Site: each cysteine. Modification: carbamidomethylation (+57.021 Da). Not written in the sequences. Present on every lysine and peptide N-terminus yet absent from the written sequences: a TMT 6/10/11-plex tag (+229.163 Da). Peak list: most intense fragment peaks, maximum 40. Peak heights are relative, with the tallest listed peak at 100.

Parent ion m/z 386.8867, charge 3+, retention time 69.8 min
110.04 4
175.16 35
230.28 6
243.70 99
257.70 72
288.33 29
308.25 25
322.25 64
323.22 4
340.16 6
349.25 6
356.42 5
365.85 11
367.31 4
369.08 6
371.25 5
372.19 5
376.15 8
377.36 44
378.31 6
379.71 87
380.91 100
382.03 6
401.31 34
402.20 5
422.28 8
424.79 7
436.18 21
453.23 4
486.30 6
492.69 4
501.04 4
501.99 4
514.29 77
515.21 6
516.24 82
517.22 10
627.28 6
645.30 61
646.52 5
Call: FHEDLLR (confidence 99%)
PTMs: only the fixed ones | Elemental formula: C50[13C]4H84N13[15N]O14 | Calculated mass: 1157.6396 Da | Precursor error: -1.1 ppm | Cleavages seen: 6 of 6 | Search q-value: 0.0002 | Source protein: MFS-type transporter (PAPYR_1188, A0ABQ8USC4) | Species: Paratrimastix pyriformis | Order taken from the database: none
Peak identities:
- 380.91: precursor-H2O^3+
- 379.71: b4^2+
- 516.24: y4
- 514.29: b2
- 257.70: b2^2+
- 322.25: b3^2+
- 645.30: y5
- 377.36: b1
- 175.16: y1
- 401.31: y3
- 288.33: y2
- 436.18: b5^2+
- 517.22: y4 iso1
- 486.30: a2
- 515.21: b2 iso1
- 349.25: a1
- 378.31: b1 iso1
- 402.20: y3 iso1
- 110.04: immonium H

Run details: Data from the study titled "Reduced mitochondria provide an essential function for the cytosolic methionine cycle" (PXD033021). The biological source of the sample is Paratrimastix pyriformis. Sample conditions: material: cells; tmt channels: differential centrifugation subcellular fractions (LOPIT). The protease used was trypsin. Data were collected with CID fragmentation on Orbitrap Fusion. Fragment m/z values are accurate only to about 0.5.